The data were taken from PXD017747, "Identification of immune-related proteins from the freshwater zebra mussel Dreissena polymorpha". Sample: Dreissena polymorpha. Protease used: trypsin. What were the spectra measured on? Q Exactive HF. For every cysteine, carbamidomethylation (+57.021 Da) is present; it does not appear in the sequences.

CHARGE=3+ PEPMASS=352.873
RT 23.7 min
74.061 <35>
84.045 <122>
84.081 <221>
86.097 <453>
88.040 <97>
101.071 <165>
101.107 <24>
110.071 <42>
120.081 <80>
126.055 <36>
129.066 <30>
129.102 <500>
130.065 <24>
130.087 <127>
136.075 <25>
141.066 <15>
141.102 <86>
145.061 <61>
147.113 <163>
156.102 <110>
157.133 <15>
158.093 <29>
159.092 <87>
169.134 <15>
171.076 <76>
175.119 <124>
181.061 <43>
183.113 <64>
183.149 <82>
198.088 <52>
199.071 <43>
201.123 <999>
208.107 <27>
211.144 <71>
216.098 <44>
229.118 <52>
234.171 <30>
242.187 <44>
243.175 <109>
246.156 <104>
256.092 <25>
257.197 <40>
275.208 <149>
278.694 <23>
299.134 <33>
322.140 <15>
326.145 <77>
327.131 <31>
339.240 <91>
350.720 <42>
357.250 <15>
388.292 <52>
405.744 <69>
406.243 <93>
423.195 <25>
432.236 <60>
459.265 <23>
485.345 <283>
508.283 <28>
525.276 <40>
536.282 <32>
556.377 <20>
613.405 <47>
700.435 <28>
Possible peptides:
- DIQSGAPLKK, 0.99
Mods: none
Formula: C46H81N13O15
Calculated mass: 1055.5975 Da
Bonds covered: 8 of 9
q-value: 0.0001
Protein's organism: Dreissena polymorpha
Precursor neutral mass: 1055.597 Da
Peak assignments: 147.113 = y1, 74.061 = y1²⁺, 275.208 = y2, 388.292 = y3, 485.345 = y4, 243.175 = y4²⁺, 556.377 = y5, 278.694 = y5²⁺, 613.405 = y6, 700.435 = y7, 350.720 = y7²⁺, 229.118 = b2, 129.102 = y1-H2O, 130.087 = y1-NH3, 257.197 = y2-H2O, 405.744 = y8-H2O²⁺, 88.040 = a1, 201.123 = a2, 129.066 = int. GA, 145.061 = int. SG, 183.149 = int. PL-CO, 198.088 = int. QS-H2O, 211.144 = int. PL, 216.098 = int. QS, 242.187 = int. LK, 339.240 = int. PLK, 84.045 = immonium Q-NH3, 84.081 = immonium K-NH3, 86.097 = immonium L/I, 101.071 = immonium Q, 101.107 = immonium K